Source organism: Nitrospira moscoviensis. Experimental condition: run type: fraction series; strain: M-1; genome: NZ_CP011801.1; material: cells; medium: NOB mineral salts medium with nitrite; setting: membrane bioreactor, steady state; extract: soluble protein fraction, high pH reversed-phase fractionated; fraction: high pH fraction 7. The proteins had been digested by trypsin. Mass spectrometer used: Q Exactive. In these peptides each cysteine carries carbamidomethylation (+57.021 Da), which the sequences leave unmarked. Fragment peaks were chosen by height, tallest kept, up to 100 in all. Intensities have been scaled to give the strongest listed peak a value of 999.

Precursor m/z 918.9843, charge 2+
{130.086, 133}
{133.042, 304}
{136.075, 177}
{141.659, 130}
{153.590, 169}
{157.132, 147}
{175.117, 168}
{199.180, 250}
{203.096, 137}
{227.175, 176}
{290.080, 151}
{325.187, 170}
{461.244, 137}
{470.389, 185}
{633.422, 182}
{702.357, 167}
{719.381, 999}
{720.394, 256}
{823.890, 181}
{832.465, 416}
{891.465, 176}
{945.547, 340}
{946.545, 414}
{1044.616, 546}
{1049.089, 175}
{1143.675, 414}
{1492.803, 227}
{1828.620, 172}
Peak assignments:
| m/z | ion |
|---|---|
| 175.117 | y1 +R |
| 719.381 | y6 |
| 832.465 | y7 +I |
| 945.547 | y8 +I |
| 1044.616 | y9 +V |
| 1143.675 | y10 +V |
| 1492.803 | y13 +EGY |
| 702.357 | y6-NH3 |
| 157.132 | a2 |
| 199.180 | int. II-CO |
| 227.175 | int. II |
| 290.080 | int. CE |
| 325.187 | int. IPN |
| 133.042 | immonium C(cam) |
| 136.075 | immonium Y |
Interpretation: LACEGYVVIIPNLYGR 0.90
Modified residues: only the fixed ones
Chemical formula: C84H133N21O23S
Theoretical neutral mass: 1835.9604 Da
Precursor mass error: -3.5 ppm
Intensity explained: 66%
Cleavages seen: 7 of 15
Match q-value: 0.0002